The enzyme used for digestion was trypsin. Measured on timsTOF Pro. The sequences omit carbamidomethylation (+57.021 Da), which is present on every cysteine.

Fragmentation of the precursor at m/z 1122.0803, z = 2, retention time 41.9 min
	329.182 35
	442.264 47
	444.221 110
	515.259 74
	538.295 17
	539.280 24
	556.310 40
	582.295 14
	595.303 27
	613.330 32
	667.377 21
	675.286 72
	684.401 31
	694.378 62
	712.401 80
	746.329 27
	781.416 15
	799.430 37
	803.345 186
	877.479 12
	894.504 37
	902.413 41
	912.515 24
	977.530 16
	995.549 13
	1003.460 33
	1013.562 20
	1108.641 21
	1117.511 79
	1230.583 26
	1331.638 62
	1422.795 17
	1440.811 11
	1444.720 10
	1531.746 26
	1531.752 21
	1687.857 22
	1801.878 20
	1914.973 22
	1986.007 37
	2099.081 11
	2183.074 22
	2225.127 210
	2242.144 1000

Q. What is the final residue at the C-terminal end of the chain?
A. Arginine [R].

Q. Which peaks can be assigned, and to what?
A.
| m/z | ion |
|---|---|
| 329.182 | b4 |
| 442.264 | b5 |
| 444.221 | y4 |
| 515.259 | y5 |
| 538.295 | b6-H2O |
| 539.280 | b6-NH3 |
| 556.310 | b6 |
| 613.330 | b7 |
| 675.286 | y6 |
| 684.401 | a8 |
| 712.401 | b8 |
| 746.329 | y7 |
| 781.416 | b9-H2O |
| 799.430 | b9 |
| 803.345 | y8 |
| 894.504 | b10-H2O |
| 902.413 | y9 |
| 912.515 | b10 |
| 995.549 | b11-H2O |
| 1003.460 | y10 |
| 1013.562 | b11 |
| 1108.641 | b12-H2O |
| 1117.511 | y11 |
| 1230.583 | y12 |
| 1331.638 | y13 |
| 1422.795 | b15-H2O |
| 1440.811 | b15 |
| 1444.720 | y14 |
| 1531.752 | y15 |
| 1687.857 | y17 |
| 1801.878 | y18 |
| 1914.973 | y19 |
| 1986.007 | y20 |
| 2099.081 | y21 |

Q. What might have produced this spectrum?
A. GSIALNGVSLTLNTVGACAPDGR
Probability correct: 99%

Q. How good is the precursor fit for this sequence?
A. The theoretical m/z is 1122.0761, which gives an error of +3.8 ppm.

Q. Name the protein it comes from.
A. Riboflavin synthase (CCNA_00930, A0A0H3C6P4), residues 136 to 158.

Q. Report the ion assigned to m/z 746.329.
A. For m/z 746.329, the assignment is y7: the last 7 residues (ACAPDGR), charge 1+.

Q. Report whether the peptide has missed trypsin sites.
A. None.